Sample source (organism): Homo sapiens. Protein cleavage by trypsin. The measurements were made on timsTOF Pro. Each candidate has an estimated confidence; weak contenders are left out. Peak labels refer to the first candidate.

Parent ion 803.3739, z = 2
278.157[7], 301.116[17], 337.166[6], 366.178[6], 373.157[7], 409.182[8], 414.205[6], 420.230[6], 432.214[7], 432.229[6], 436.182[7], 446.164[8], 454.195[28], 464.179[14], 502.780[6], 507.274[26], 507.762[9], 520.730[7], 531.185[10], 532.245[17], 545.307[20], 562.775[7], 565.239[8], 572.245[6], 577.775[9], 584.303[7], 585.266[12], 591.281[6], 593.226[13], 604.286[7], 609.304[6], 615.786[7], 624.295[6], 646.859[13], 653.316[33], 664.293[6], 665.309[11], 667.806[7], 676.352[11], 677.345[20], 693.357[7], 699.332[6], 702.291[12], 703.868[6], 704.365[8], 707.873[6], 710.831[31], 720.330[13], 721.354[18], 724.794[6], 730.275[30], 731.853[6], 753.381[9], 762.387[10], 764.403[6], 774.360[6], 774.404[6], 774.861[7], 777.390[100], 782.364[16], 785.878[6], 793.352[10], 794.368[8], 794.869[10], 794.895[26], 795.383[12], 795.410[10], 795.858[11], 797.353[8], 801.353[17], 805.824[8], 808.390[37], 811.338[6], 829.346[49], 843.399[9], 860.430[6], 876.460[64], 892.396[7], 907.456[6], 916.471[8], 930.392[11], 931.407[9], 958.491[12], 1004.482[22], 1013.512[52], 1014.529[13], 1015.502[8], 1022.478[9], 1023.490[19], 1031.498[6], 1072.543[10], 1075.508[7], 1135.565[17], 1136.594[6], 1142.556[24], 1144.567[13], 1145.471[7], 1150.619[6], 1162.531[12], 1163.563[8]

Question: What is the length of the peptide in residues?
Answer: Number of residues: 13.

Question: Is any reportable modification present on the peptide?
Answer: Negative.

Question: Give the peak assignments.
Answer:
| m/z | ion |
|---|---|
| 432.21 | y3 |
| 545.31 | y4 |
| 676.35 | y5 |
| 777.39 | y6 |
| 876.46 | y7 |
| 1013.51 | y8 |
| 1142.56 | y9 |
| 653.32 | y10++ |
| 710.83 | y11++ |
| 774.86 | y12++ |
| 301.12 | b3 |
| 464.18 | b4 |
| 593.23 | b5 |
| 730.28 | b6 |
| 829.35 | b7 |
| 930.39 | b8 |
| 414.21 | y3-H2O |
| 562.78 | y9-H2O++ |
| 446.16 | b4-H2O |
| 811.34 | b7-H2O |
| 436.18 | a4 |
| 801.35 | a7 |
| 794.37 | precursor-H2O++ |
| 794.87 | precursor-NH3++ |
| 366.18 | internal EHV |

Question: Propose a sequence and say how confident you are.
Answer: GQDYEHVTMLQER (confidence 99%)

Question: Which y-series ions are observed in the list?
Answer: y3, y4, y5, y6, y7, y8, y9, y10, y11 and y12.

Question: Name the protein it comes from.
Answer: Spectrin beta chain, non-erythrocytic 1 (SPTBN1, Q01082), residues 1727 to 1739.

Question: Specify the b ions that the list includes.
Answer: b3, b4, b5, b6, b7 and b8.